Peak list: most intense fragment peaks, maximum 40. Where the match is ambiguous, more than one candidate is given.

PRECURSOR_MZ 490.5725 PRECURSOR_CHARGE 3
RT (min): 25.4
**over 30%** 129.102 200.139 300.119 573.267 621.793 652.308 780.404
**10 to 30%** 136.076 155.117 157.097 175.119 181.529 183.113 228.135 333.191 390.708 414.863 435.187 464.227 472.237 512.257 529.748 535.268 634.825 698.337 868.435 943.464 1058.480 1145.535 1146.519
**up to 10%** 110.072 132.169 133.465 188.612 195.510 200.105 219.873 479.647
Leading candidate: NLPSDYKYAQDR (secure)
Cleavages seen: 7 of 11 | Order not shown by the fragments: N1-L2, Y8-D11
Fragment matches: y1+ +R = 175.119, y5+ = 652.308, y6+ +K = 780.404, y6++ = 390.708, y7+ +Y = 943.464, y7++ = 472.237, y8+ +D = 1058.480, y8++ = 529.748, y9+ +S = 1145.535, y9++ = 573.267, y10++ +P = 621.793, y10+++ = 414.863, b2+ +NL = 228.135, a2+ = 200.139, internal AQ = 200.105, internal PSD = 300.119, imm. Y = 136.076

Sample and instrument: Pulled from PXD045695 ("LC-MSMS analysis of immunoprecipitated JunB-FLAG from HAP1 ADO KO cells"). The sample was sourced from Homo sapiens. Conditions of this sample: strain: HAP1; material: cells; genotype: ADO knockout, transfected with JUNB-FLAG plasmid; health: chronic myelogenous leukemia derived cell line; treatment: non-targeting control siRNA; dose: 25 nM siRNA; medium: IMDM; extract: JUNB-FLAG immunoprecipitation (Flag-Trap), Arg-C digest. Instrument used: Orbitrap Eclipse. Fragmentation used: HCD.